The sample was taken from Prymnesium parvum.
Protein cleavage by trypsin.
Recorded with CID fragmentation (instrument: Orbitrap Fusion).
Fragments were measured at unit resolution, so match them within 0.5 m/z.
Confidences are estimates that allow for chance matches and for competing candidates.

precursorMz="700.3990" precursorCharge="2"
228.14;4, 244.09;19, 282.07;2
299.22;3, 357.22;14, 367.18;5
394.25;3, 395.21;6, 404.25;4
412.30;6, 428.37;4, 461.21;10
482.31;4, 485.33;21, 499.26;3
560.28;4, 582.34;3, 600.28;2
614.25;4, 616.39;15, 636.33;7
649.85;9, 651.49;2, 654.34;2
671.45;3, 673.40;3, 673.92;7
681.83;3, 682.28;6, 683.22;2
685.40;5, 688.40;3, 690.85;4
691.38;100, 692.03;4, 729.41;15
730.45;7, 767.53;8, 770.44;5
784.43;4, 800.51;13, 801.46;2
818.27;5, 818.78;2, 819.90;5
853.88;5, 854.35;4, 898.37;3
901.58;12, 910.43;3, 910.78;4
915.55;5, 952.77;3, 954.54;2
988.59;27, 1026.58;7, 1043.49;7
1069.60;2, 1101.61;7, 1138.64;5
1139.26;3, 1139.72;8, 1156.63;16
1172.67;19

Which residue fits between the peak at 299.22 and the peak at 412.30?
The difference is 113.08, which corresponds to leucine or isoleucine (L/I), residue mass 113.08.

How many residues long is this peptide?
It contains 14 residues.

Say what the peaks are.
228.14 = b2+; 244.09 = y2+; 282.07 = b3-NH3+; 299.22 = b3+; 357.22 = y3+; 394.25 = b4-H2O+; 395.21 = b4-NH3+; 412.30 = b4+; 428.37 = y4+; 482.31 = b5-NH3+; 485.33 = y5+; 499.26 = b5+; 582.34 = b6-H2O+; 600.28 = b6+; 616.39 = y6+; 636.33 = y13++; 654.34 = b7-NH3+; 671.45 = b7+; 691.38 = parent-H2O++; 729.41 = y7+; 730.45 = y7+ 13C; 784.43 = b8+; 800.51 = y8+; 801.46 = y8+ 13C; 898.37 = b9-NH3+; 901.58 = y9+; 915.55 = b9+; 954.54 = b10-H2O+; 988.59 = y10+; 1026.58 = b11-NH3+; 1043.49 = b11+; 1101.61 = y11+; 1138.64 = b12-H2O+; 1156.63 = b12+; 1172.67 = y12+

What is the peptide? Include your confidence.
QVALSTALMGALPK, probability 0.99